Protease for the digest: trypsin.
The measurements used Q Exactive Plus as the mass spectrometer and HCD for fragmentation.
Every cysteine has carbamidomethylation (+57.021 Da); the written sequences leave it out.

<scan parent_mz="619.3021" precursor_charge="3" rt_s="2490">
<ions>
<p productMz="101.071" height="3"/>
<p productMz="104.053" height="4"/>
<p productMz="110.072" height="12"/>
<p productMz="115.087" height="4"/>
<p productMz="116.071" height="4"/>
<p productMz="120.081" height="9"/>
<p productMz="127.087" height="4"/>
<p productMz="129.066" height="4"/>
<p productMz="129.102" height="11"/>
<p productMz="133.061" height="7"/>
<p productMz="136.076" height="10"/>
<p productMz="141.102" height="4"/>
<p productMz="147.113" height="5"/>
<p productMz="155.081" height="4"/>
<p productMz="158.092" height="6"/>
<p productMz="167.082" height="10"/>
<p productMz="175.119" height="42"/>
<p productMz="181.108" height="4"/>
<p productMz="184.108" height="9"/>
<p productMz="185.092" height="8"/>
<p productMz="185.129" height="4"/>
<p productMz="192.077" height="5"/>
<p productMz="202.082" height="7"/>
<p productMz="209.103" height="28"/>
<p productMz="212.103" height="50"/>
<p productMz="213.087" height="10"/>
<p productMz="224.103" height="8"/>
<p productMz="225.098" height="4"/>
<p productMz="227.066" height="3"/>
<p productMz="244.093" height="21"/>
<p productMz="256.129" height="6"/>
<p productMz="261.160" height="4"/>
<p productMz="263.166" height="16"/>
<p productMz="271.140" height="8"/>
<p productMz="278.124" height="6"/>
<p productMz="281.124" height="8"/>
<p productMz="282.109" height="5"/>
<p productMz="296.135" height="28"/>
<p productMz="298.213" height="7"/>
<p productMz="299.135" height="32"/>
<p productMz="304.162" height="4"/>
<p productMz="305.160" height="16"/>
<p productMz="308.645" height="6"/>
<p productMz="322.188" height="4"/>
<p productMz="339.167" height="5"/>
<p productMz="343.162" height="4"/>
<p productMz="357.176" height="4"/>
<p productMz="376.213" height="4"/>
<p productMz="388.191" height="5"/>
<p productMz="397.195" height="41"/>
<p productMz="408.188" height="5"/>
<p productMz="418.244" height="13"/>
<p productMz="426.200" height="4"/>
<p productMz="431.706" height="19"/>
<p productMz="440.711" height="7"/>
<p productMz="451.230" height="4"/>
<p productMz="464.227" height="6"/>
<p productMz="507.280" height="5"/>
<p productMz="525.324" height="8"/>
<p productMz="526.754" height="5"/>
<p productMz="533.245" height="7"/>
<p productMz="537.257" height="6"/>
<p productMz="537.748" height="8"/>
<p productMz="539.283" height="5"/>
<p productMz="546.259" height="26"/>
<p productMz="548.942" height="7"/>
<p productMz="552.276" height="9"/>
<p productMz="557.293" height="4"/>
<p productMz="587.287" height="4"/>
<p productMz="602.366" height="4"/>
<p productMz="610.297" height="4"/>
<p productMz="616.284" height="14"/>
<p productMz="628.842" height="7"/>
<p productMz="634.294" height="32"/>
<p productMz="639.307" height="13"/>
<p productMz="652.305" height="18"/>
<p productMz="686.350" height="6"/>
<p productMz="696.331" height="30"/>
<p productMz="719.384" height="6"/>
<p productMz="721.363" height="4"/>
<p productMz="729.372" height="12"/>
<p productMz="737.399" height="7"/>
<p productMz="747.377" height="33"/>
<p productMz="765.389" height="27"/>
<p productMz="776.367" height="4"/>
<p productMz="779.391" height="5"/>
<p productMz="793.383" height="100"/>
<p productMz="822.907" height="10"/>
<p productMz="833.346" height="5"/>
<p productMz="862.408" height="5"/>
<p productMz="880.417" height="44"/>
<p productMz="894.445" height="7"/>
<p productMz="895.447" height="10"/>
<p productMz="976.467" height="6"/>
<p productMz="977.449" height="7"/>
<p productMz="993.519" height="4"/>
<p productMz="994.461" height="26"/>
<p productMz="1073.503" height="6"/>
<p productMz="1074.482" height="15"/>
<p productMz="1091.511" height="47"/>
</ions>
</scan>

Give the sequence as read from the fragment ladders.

The precursor has m/z 619.3021 and charge 3+, which gives a neutral mass of 1854.884 Da.

y series, C-terminal residue first, counted from water plus a proton (19.018):
y1 175.119: +156.101 = R
y2 304.162: +129.043 = E
y3 451.230: +147.068 = F
y4 552.276: +101.046 = T
y5 639.307: +87.031 = S
y6 696.331: +57.024 = G
y7 793.383: +97.052 = P
y8 880.417: +87.034 = S
y9 994.461: +114.044 = N
y10 1091.511: +97.050 = P
End of the y ladder to MH+: 764.38 = a gap (residues unknown)

Starting from a proton (1.007), the b series reads from the N-terminus:
b2 209.103: +208.096 = a gap consistent with A + H
b3 296.135: +87.032 = S
b5 464.227: +168.092 = a gap consistent with A + P
b7 652.305: +188.078 = a gap consistent with G + M, or S + T
b8 765.389: +113.084 = L/I

Result: [gap 208.096]S[gap 168.092][gap 188.078]LPNSPGSTFER, incomplete where a mass is shown. Read L as L or I.

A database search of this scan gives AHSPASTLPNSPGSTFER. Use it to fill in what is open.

Gap 208.096 -> AH (208.096)
Gap 168.092 -> PA (168.090)
Gap 188.078 -> ST (188.080)
The whole peptide comes to 1854.886 Da, against 1854.884 measured.

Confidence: 0.99
Identified fragments:
* 175.119 = y1+
* 304.162 = y2+
* 451.230 = y3+
* 552.276 = y4+
* 639.307 = y5+
* 696.331 = y6+
* 793.383 = y7+
* 397.195 = y7++
* 880.417 = y8+
* 440.711 = y8++
* 994.461 = y9+
* 1091.511 = y10+
* 546.259 = y10++
* 209.103 = b2+
* 296.135 = b3+
* 464.227 = b5+
* 652.305 = b7+
* 765.389 = b8+
* 158.092 = y1-NH3+
* 388.191 = y7-H2O++
* 862.408 = y8-H2O+
* 431.706 = y8-H2O++
* 1073.503 = y10-H2O+
* 1074.482 = y10-NH3+
* 537.257 = y10-H2O++
* 537.748 = y10-NH3++
* 278.124 = b3-H2O+
* 533.245 = b6-H2O+
* 634.294 = b7-H2O+
* 747.377 = b8-H2O+
* 181.108 = a2+
* 737.399 = a8+
* 127.087 = int. PG-CO
* 155.081 = int. PG
* 167.082 = int. SP-H2O
* 184.108 = int. PN-CO
* 185.092 = int. SP
* 202.082 = int. NS
* 212.103 = int. PN
* 225.098 = int. HS
* 256.129 = int. SPA
* 281.124 = int. PNS-H2O
* 299.135 = int. PNS
* 343.162 = int. SPAS
* 357.176 = int. PAST
* 110.072 = imm H
* 120.081 = imm F